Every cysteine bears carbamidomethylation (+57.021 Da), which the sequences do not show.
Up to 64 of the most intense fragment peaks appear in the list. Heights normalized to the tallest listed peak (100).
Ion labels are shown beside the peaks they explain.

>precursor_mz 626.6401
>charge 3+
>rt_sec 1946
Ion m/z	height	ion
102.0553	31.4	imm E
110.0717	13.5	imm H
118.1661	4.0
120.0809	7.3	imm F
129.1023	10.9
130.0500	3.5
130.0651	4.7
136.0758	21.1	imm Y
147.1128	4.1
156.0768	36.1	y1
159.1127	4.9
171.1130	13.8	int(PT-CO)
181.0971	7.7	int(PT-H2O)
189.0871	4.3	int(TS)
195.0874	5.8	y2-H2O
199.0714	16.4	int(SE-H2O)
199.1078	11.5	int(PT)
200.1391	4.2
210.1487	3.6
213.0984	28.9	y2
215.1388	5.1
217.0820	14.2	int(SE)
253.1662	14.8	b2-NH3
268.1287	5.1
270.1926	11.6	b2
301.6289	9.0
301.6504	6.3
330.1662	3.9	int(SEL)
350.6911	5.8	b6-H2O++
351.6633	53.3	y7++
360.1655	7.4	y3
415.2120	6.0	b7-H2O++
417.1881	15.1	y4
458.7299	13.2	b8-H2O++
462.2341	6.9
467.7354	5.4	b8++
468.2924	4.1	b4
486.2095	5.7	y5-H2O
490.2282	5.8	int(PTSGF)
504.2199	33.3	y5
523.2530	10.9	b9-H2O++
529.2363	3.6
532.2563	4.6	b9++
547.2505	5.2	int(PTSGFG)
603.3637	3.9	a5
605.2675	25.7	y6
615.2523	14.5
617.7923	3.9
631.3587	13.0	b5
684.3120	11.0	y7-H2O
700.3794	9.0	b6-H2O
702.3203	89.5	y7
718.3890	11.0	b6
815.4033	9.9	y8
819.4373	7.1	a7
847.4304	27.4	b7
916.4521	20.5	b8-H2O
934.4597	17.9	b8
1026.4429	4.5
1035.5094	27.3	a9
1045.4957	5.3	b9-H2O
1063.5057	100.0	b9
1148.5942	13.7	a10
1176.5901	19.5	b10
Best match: LRPTYSESELPTSGFGH (99%)
Modified residues: none
Chemical formula: C83H124N22O28
Error: +1.6 ppm
Protein match: Extracellular matrix protein 1 (XELAEV_18042732mg, A0A974H6E2)
Protein positions: 254-270
Species: Xenopus laevis
Observed mass: 1876.898 Da
Stretches of unproven order: L1-R2, P3-T4

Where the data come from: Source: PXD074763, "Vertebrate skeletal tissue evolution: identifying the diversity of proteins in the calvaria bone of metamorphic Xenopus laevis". Biological source: Xenopus laevis. Sample details: material: calvaria bone (frontoparietal); time: stage NF60 (metamorphic tadpole). The peptides result from digestion with trypsin. Note that the data were acquired on Q Exactive HF-X with HCD fragmentation.